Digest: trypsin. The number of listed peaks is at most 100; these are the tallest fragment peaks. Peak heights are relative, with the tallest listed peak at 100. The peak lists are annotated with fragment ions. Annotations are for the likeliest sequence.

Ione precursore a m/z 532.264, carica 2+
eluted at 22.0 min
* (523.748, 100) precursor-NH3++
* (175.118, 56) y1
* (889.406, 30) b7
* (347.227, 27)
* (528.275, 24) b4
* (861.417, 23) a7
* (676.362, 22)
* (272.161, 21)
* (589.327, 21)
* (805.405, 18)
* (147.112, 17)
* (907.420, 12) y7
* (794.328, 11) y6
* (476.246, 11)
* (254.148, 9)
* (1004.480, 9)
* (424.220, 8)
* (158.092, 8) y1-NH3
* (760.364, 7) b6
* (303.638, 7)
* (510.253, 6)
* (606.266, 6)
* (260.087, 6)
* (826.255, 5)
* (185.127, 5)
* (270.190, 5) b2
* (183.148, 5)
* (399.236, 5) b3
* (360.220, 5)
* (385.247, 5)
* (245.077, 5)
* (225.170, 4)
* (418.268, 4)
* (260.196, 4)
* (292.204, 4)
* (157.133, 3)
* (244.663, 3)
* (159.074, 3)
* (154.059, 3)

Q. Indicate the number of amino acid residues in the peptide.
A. 8 residues long.

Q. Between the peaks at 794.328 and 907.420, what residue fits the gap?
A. The gap comes to 113.092. The residue that fits is leucine or isoleucine (L/I), residue mass 113.084.

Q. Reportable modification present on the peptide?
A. Modifications to report: none.

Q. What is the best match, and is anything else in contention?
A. RLEEMTER, secure
Probable co-eluting peptide: SGDESIETAR, charge 2, m/z 532.75; its peaks: b3 260.087, y4 476.246, y5 589.327, y6 676.362, y7 805.405